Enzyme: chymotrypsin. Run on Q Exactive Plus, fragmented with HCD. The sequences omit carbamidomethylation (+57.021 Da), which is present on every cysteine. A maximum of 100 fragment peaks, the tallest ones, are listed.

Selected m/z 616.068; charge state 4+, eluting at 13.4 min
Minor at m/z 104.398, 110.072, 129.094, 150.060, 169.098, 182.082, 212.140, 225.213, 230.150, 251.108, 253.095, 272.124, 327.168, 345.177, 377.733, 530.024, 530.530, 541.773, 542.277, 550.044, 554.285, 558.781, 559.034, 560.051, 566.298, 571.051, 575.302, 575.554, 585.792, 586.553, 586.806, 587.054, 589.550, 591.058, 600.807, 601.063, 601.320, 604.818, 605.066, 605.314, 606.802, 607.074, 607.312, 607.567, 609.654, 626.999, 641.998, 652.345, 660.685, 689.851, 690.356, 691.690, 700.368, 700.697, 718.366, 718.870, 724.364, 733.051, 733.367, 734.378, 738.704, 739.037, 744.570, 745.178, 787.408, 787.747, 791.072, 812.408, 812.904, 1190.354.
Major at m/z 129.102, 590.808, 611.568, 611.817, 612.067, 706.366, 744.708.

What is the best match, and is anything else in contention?
TKDHTVRSTGPAKSRDGERTVY
Confidence: 99%

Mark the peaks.
imm. H (110.072), internal-PA (169.098), y1 (182.082), b2-H2O (212.140), b2 (230.150), internal-DH (253.095), b3-H2O (327.168), b3 (345.177), y19(4+) (530.024), b10(2+) (542.277), y20(4+) (558.781), y20(4+) 13C (559.034), b11(2+) (590.808), parent-H2O(4+) (611.568), parent-NH3(4+) (611.817), parent-NH3(4+) 13C (612.067), y17(3+) (626.999), b18(3+) (641.998), y18(3+) (660.685), y12(2+) (689.851), y12(2+) 13C (690.356), y19(3+) (706.366), y13(2+) (718.366), y13(2+) 13C (718.870), y6 (724.364), y20(3+) (744.708), y21(3+) (787.408), y21(3+) 13C (787.747), y15(2+) (812.408), y15(2+) 13C (812.904)